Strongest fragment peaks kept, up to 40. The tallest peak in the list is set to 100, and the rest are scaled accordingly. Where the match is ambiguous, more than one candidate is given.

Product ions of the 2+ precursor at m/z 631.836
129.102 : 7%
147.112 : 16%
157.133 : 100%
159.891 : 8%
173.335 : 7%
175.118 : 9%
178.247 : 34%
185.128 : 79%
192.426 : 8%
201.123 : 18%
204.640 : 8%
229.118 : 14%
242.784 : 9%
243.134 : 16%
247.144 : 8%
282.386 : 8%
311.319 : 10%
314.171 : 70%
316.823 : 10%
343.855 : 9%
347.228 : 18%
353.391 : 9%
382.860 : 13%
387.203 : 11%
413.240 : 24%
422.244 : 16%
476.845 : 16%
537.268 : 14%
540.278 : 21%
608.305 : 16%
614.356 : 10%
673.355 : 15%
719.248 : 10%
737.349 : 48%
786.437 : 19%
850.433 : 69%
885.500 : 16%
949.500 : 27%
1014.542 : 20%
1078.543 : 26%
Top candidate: AIEVIEADM[+15.9949]KK - near certain
Modifications: oxidation on M9
Formula: C54H95N13O19S
Theoretical neutral mass: 1261.6588 Da
Share of listed intensity explained: 73%
Cleavages seen: 8 of 10
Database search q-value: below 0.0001
Precursor neutral mass: 1261.657 Da
Residues the ladder does not order: A1-I2, M9-K10
Matched peaks:
ion	m/z
y1-H2O	129.102
y1	147.112
a2	157.133
b2	185.128
internal-EV-CO	201.123
internal-EV	229.118
internal-IE	243.134
b3	314.171
b4	413.240
y3	422.244
y4	537.268
y5	608.305
y6-CH4SO	673.355
y6	737.349
y7-CH4SO	786.437
y7	850.433
y8-CH4SO	885.500
y8	949.500
y9-CH4SO	1014.542
y9	1078.543

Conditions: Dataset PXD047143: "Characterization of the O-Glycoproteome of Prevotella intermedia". The origin of the sample is Prevotella intermedia ATCC 25611 = DSM 20706. Conditions of this sample: strain: ATCC 25611. enzyme=trypsin. Source instrument: Orbitrap Fusion Lumos.